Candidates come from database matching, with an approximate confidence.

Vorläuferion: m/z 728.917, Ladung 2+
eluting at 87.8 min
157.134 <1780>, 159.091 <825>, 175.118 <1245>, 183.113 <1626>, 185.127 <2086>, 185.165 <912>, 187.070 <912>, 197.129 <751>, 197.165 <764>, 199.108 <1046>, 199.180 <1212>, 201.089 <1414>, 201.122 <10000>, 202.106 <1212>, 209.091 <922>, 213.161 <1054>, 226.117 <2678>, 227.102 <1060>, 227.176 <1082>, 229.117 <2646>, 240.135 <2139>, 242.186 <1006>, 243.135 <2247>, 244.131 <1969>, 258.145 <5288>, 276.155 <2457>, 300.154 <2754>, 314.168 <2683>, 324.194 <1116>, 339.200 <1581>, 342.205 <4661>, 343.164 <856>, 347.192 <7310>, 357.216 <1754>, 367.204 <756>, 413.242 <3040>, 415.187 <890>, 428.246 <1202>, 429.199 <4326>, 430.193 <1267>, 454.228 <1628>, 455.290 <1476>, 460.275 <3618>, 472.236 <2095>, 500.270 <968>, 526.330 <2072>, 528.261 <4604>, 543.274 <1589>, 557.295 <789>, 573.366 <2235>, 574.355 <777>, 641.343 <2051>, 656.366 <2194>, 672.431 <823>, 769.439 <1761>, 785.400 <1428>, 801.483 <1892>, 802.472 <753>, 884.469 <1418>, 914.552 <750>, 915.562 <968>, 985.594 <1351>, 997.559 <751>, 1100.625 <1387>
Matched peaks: y2 +EK at 276.155; y3 +A at 347.192; y4 +I at 460.275; y5 +L at 573.366; y6 +V at 672.431; y7 +E at 801.483; y8 +I at 914.552; y9 +A at 985.594; y10 +D at 1100.625; b2 +DL at 229.117; b3 +K at 357.216; b4 +D at 472.236; b5 +A at 543.274; b6 +I at 656.366; b7 +E at 785.400; b8 +V at 884.469; b9 +L at 997.559; y2-H2O at 258.145; b3-H2O at 339.200; b4-H2O at 454.228; a2 at 201.122; int. AI-CO at 157.134; int. AI at 185.127; int. VL-CO at 185.165; int. DA at 187.070; int. LI-CO at 199.180; int. AE at 201.089; int. VL at 213.161; int. LI at 227.176; int. LK at 242.186; int. IE at 243.135; int. DAI at 300.154; int. AIE at 314.168; int. DAIE at 429.199
Ranking:
  DLKDAIEVLIAEK (99%)
Elemental formula: C65H113N15O22
Matched intensity: 63%
Protein: Aromatase (CYP19A1, P11511)
Residues: 250-262
Organism: Homo sapiens
Measured neutral mass: 1455.819 Da

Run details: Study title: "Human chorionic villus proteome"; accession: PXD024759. The sample was sourced from Homo sapiens. Experimental condition: material: chorionic villus. The digestion used trypsin. MS/MS acquired on Q Exactive.